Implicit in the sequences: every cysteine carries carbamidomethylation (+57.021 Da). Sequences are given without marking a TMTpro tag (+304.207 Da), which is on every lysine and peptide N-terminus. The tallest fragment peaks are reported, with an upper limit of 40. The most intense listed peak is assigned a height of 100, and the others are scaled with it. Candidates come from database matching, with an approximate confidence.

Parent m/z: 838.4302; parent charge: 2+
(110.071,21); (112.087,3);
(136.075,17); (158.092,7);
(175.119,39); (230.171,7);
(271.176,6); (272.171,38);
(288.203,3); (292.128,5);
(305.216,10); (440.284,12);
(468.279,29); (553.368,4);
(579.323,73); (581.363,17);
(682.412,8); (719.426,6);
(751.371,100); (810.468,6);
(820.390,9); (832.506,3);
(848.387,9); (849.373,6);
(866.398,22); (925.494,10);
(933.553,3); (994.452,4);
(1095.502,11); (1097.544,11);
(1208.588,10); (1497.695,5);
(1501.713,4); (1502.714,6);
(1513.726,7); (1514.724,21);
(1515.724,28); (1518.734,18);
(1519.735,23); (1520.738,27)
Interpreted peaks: y1 = 175.119; y2 = 288.203; y4 = 579.323; y6 = 751.371; y7 = 866.398; y8 = 994.452; y9 = 1095.502; y10 = 1208.588; b1 = 468.279; b2 = 581.363; b3 = 682.412; b4 = 810.468; b5 = 925.494; b7 = 1097.544; y1-NH3 = 158.092; y2-NH3 = 271.176; y7-H2O = 848.387; y7-NH3 = 849.373; a1 = 440.284; a2 = 553.368; YQ internal = 292.128; imm. R-NH3 = 112.087; imm. Y = 136.075; intact tag = 305.216
Plausible peptides:
1. YITQN[+0.9840]GDYQLR: 99%
PTMs: deamidation on N5; Formula: C68[13C]7H115N17[15N]2O24; Theoretical neutral mass: 1674.8538 Da; Error: -4.7 ppm; Bond coverage: 8 of 10; Organism: Homo sapiens

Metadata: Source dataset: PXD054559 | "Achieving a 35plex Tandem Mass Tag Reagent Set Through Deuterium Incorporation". Organism: Homo sapiens. The sample: material: cells. Proteins were digested with trypsin. Ions fragmented via HCD.